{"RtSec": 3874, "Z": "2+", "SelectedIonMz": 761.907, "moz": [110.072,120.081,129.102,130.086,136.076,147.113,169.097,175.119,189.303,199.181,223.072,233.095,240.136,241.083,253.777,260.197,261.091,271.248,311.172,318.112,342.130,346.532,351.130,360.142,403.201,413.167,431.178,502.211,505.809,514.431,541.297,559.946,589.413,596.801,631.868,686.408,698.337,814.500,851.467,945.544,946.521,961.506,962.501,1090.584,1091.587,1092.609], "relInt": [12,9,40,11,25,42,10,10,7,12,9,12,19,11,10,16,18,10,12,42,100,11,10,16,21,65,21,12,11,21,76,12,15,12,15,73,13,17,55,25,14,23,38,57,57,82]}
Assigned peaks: 147.11: y1, 260.20: y2, 686.41: y6, 814.50: y7, 945.54: y8, 1092.61: y9, 631.87: y11++, 261.09: b2, 318.11: b3, 129.10: y1-H2O, 130.09: y1-NH3, 233.10: a2, 120.08: immonium F
Interpretation: MEGIFMKPSELLK, 0.99
PTMs: none; Formula: C69H115N15O19S2; Explained intensity: 33%; Protein match: Stromal cell-derived factor 2 (SDF2, Q99470); Residues: 191-203; Organism: Homo sapiens; Residues whose order the peaks leave open: M1-E2, P8-L11

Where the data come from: The sample was obtained from Homo sapiens. Fragmented by HCD.